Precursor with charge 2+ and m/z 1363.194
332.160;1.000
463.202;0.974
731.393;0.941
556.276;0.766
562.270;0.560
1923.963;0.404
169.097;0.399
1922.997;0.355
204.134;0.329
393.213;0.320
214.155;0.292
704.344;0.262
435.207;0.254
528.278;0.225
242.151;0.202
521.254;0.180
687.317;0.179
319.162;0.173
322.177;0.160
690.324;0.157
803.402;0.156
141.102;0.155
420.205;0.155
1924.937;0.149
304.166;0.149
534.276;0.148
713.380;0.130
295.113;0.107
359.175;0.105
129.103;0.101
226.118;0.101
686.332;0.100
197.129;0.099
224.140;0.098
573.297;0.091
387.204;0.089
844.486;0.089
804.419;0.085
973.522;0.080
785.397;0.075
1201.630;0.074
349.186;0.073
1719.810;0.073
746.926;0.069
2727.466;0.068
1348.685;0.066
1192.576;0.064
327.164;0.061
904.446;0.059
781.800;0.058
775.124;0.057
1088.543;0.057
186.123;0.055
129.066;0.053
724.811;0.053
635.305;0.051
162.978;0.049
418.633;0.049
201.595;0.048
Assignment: QLPAYMVPQTFTFLDELPLTTN[Deamidated]GK (favoured); QLPAYMVPQTFTFLDEIPLTTN[Deamidated]GK (outside chance)
Observed mass: 2724.373 Da
Explained peaks, taking the likeliest candidate: 204.134 = y(2) | 319.162 = y(3) | 420.205 = y(4) | 521.254 = y(5) | 731.393 = y(7) | 844.486 = y(8) | 973.522 = y(9) | 1088.543 = y(10) | 1201.630 = y(11) | 1348.685 = y(12) | 1922.997 = y(17) | 242.151 = b(2) | 573.297 = b(5) | 704.344 = b(6) | 803.402 = b(7) | 129.103 = y(1)-18 | 186.123 = y(2)-18 | 713.380 = y(7)-18 | 904.446 = y(16)-18^2+ | 224.140 = b(2)-18 | 322.177 = b(3)-17 | 393.213 = b(4)-17 | 556.276 = b(5)-17 | 686.332 = b(6)-18 | 687.317 = b(6)-17 | 785.397 = b(7)-18 | 214.155 = a(2) | 141.102 = internal-PA-28 | 169.097 = internal-PA | 197.129 = internal-VP | 226.118 = internal-PQ | 295.113 = internal-YM | 327.164 = internal-PQT | 332.160 = internal-PAY | 463.202 = internal-PAYM | 562.270 = internal-PAYMV

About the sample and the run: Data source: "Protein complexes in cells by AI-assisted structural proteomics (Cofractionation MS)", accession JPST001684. Organism(s): Bacillus subtilis subsp. subtilis str. 168. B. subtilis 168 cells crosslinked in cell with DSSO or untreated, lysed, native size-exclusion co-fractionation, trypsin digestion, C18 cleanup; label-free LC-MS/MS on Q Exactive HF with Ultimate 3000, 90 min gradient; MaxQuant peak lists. Recorded for this sample: strain: 168. The proteins were cleaved with trypsin.